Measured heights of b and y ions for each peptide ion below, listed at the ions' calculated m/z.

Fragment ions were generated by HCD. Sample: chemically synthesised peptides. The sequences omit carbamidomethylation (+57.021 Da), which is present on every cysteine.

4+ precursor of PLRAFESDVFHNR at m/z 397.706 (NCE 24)
175.119 4 y1
184.126 1 b3 2+
211.144 2 b2
213.614 23 y3 2+
219.645 1 b4 2+
287.148 19 y4 2+
289.162 24 y2
293.179 3 b5 2+
336.682 24 y5 2+
357.700 11 b6 2+
367.245 2 b3
394.196 6 y6 2+
401.216 6 b7 2+
426.221 60 y3
433.888 2 b11 3+
437.712 17 y7 2+
438.282 2 b4
458.730 55 b8 2+
459.893 19 y11 3+
471.902 1 b12 3+
497.588 100 y12 3+
502.233 6 y8 2+
508.264 7 b9 2+
573.289 32 y4
575.767 2 y9 2+
585.351 5 b5
672.358 4 y5
714.393 4 b6
787.385 2 y6
874.417 2 y7
916.452 23 b8
1015.521 8 b9

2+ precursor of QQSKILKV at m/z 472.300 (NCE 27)
118.086 25 y1
246.181 100 y2
257.124 27 b2
344.242 7 y6 2+
359.265 32 y3
408.271 6 y7 2+
413.761 60 b7 2+
585.336 10 b5
600.444 10 y5
687.476 77 y6
698.420 25 b6
815.535 9 y7
826.515 6 b7

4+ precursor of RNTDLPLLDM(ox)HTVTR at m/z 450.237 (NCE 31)
175.119 6 y1
244.117 1 b4 2+
271.151 2 b2
276.167 3 y2
307.174 4 y5 2+
349.185 2 b6 2+
372.199 7 b3
375.235 6 y3
380.692 7 y6 2+
400.213 7 y10 3+
438.206 7 y7 2+
476.283 13 y4
487.226 100 b4
494.748 17 y8 2+
519.783 3 b9 2+
551.290 12 y9 2+
599.816 15 y10 2+
600.310 43 b5
613.342 9 y5
760.377 4 y6
810.447 1 b7
812.412 3 b14 2+
875.404 7 y7
988.488 5 y8
1101.572 1 y9

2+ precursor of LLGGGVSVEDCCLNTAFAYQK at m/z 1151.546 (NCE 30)
147.113 11 y1
227.175 17 b2
275.171 24 y2
398.240 17 b5
438.235 62 y3
497.308 30 b6
509.272 71 y4
584.340 9 b7
656.340 75 y5
683.409 10 b8
727.377 43 y6
828.425 37 y7
942.468 47 y8
1055.552 23 y9
1215.583 29 y10
1375.613 38 y11
1490.640 63 y12
1619.683 100 y13
1718.751 22 y14
1805.783 59 y15

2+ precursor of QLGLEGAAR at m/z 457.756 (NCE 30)
175.119 9 y1
242.150 8 b2
246.156 5 y2
299.171 3 b3
308.674 1 y6 2+
317.193 5 y3
374.215 60 y4
393.727 1 y8 2+
503.257 62 y5
616.341 9 y6
673.363 100 y7
786.447 9 y8

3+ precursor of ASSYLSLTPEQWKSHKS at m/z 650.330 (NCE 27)
106.050 1 y1
159.076 13 b2
234.145 6 y2
246.108 4 b3
371.204 2 y3
386.709 1 y6 2+
409.172 6 b4
450.738 1 y7 2+
458.236 5 y4
515.259 1 y8 2+
522.256 5 b5
563.786 40 y9 2+
586.331 3 y5
609.288 2 b6
614.309 37 y10 2+
670.852 22 y11 2+
714.367 100 y12 2+
722.372 1 b7
770.910 60 y13 2+
772.410 3 y6
823.420 1 b8
852.441 17 y14 2+
858.423 1 b15 2+
895.957 23 y15 2+
900.469 2 y7
922.471 1 b16 2+
939.473 5 y16 2+
1029.511 1 y8
1126.564 15 y9
1227.612 3 y10
1340.696 1 y11
1427.728 1 y12

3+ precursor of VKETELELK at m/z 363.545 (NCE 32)
147.113 100 y1
228.171 11 b2
251.665 3 y4 2+
260.197 71 y2
357.213 10 b3
389.239 26 y3
458.261 6 b4
495.279 3 y8 2+
502.324 20 y4
587.304 8 b5
631.366 2 y5
732.414 4 y6
861.456 4 y7

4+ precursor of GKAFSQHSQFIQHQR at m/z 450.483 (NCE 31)
175.119 45 y1
186.124 62 b2
257.161 16 b3
303.178 39 y2
394.204 15 y9 3+
440.236 88 y3
465.901 28 y11 3+
486.238 46 b9 2+
514.924 40 y12 3+
522.273 41 y8 2+
538.603 70 y13 3+
559.773 38 b10 2+
568.295 100 y4
590.802 62 y9 2+
681.379 38 y5
698.347 97 y11 2+

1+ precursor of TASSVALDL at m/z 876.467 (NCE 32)
132.102 7 y1
173.092 100 b2
247.129 69 y2
260.124 61 b3
347.156 59 b4
360.213 22 y3
431.250 20 y4
446.225 71 b5
517.262 76 b6
530.318 10 y5
630.346 22 b7
745.373 17 b8

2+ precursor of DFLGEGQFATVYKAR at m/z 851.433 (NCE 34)
175.119 19 y1
246.156 19 y2
263.103 100 b2
374.251 17 y3
376.187 20 b3
404.737 1 y7 2+
433.208 15 b4
478.272 3 y8 2+
537.314 31 y4
542.301 2 y9 2+
562.251 5 b5
570.812 11 y10 2+
619.272 2 b6
635.333 5 y11 2+
636.383 14 y5
663.844 16 y12 2+
720.386 17 y13 2+
737.430 30 y6
747.331 3 b7
793.920 3 y14 2+
808.468 44 y7
894.399 2 b8
955.536 43 y8
1083.595 11 y9
1140.616 42 y10
1269.659 10 y11
1326.680 25 y12
1439.764 1 y13

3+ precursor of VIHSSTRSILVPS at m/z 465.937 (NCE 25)
106.050 2 y1
203.103 89 y2
213.160 18 b2
350.219 8 b3
434.735 8 b8 2+
437.251 2 b4
491.277 55 b9 2+
547.819 100 b10 2+
597.354 48 b11 2+
868.464 1 b8
981.548 7 b9
1094.632 12 b10

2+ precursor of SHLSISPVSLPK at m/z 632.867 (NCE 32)
147.113 5 y1
225.098 100 b2
244.166 45 y2
338.182 38 b3
357.250 4 y3
361.695 1 b7 2+
411.229 1 b8 2+
425.214 9 b4
444.282 6 y4
454.745 1 b9 2+
538.298 3 b5
589.351 5 y11 2+
625.330 7 b6
640.403 8 y6
722.383 1 b7
727.435 11 y7
821.452 2 b8
840.519 5 y8
908.484 3 b9
927.551 23 y9
1021.568 2 b10
1040.635 20 y10